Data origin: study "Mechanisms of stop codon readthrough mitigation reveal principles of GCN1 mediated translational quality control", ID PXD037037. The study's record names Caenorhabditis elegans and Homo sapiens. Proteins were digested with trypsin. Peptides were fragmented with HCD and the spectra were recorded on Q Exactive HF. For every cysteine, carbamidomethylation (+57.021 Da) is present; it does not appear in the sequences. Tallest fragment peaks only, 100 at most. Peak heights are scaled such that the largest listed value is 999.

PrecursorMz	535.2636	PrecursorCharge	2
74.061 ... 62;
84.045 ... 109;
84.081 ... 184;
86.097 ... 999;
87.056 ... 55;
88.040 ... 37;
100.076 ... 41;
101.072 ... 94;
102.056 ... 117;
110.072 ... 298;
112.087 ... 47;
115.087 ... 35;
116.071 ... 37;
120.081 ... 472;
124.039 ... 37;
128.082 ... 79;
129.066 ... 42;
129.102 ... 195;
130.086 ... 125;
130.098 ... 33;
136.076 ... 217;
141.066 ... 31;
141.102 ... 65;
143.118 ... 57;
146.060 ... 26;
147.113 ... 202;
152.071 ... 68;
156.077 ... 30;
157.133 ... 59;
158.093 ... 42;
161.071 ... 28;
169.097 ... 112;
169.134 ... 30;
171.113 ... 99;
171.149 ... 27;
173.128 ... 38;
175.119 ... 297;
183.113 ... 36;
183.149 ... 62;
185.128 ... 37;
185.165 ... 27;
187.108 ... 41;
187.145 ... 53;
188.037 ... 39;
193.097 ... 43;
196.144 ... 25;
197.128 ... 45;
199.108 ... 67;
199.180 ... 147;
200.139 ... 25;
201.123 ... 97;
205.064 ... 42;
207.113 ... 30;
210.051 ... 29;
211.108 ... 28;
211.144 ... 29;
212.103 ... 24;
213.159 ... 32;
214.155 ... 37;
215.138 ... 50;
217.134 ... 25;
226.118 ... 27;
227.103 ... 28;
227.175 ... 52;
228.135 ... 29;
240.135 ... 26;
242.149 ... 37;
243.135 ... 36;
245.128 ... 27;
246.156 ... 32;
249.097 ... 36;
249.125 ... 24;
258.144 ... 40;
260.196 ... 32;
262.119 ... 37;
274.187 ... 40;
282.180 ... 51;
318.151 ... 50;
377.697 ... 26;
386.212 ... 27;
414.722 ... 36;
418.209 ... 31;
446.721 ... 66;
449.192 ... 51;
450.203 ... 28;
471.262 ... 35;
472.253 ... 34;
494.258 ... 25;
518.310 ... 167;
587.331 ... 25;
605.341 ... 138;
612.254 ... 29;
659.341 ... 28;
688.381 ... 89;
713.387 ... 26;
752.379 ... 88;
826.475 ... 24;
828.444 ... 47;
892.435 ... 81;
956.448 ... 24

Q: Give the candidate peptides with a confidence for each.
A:
1. LGM[Oxidation]M[Oxidation]SPFVR [firm, 99%]

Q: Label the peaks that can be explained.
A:
86.097 immonium L/I
112.087 immonium R-NH3
120.081 immonium F
143.118 a2
158.093 y1-NH3
171.113 b2
175.119 y1
274.187 y2
318.151 b3
518.310 y4
587.331 y5-H2O
605.341 y5
688.381 y6-CH4SO
752.379 y6
892.435 y8-CH4SO

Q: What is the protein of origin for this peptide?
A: Dihydrolipoyllysine-residue succinyltransferase component of 2-oxoglutarate dehydrogenase complex, mitochondrial (dlst-1, O45148, Caenorhabditis elegans), residues 290 to 298.

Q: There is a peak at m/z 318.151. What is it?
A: Ion: b3. m/z: 318.151. Corresponds to the first 3 residues (LGM), charge 1+.

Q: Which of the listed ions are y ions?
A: y1, y2, y4, y5 and y6.